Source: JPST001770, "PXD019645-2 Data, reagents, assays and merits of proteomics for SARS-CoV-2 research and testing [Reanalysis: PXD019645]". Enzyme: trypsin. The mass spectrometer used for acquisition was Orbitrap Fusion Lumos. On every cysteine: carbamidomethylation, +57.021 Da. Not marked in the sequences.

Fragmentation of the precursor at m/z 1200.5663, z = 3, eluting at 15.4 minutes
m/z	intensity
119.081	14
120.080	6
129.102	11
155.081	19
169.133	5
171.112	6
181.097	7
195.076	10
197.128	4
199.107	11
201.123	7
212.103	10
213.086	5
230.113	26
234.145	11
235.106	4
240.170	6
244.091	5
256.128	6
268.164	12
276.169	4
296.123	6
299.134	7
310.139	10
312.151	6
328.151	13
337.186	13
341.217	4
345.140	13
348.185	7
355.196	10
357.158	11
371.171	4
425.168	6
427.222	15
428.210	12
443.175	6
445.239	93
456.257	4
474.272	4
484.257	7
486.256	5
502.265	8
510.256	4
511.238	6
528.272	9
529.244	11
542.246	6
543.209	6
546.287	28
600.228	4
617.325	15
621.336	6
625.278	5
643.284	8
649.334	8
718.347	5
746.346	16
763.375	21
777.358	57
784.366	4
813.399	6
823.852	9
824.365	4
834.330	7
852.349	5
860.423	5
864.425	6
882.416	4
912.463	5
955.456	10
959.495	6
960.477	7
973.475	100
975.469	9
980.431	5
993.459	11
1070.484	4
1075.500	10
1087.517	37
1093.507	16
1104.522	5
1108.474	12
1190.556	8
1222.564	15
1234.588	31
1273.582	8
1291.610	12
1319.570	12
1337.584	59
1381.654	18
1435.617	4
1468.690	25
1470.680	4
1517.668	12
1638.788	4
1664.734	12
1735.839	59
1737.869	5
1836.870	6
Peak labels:
mz,ion
234.145,y2
348.185,y3
445.239,y4
546.287,y5
617.325,y6
777.358,y7
973.475,y9
1087.517,y10
1234.588,y11
1381.654,y12
1468.690,y13
1638.788,y15
1735.839,y16
1836.870,y17
230.113,b2
345.140,b3
980.431,b9
1093.507,b10
1222.564,b11
1337.584,b12
1664.734,b15
129.102,y1-H2O
428.210,y4-NH3
528.272,y5-H2O
955.456,y9-H2O
1070.484,y10-NH3
212.103,b2-H2O
213.086,b2-NH3
543.209,b5-H2O
600.228,b6-H2O
834.330,b8-H2O
1075.500,b10-H2O
1319.570,b12-H2O
1517.668,b14-H2O
823.852,b15-H2O++
155.081,PG internal
169.133,PV-CO internal
171.112,GL internal
181.097,PT-H2O internal
197.128,PV internal
199.107,PT internal
201.123,VT internal
235.106,SF internal
244.091,QD internal
256.128,TPG internal
268.164,PGL internal
276.169,FK internal
299.134,PNS internal
310.139,PTE-H2O internal
328.151,PTE internal
355.196,VTPG internal
357.158,PVC internal
443.175,EDPT internal
486.256,KLED internal
502.265,PGLSF internal
529.244,PVCAT internal
649.334,PGLSFF internal
120.080,imm. F
Top hit: TQDSEGSFKLEDPTEVTPGLSFFNPVCATPNSK (confidence 99%)
Modifications: only the fixed ones | Chemical formula: C157H239N39O56S | Calculated mass: 3598.6774 Da | Intensity explained: 76%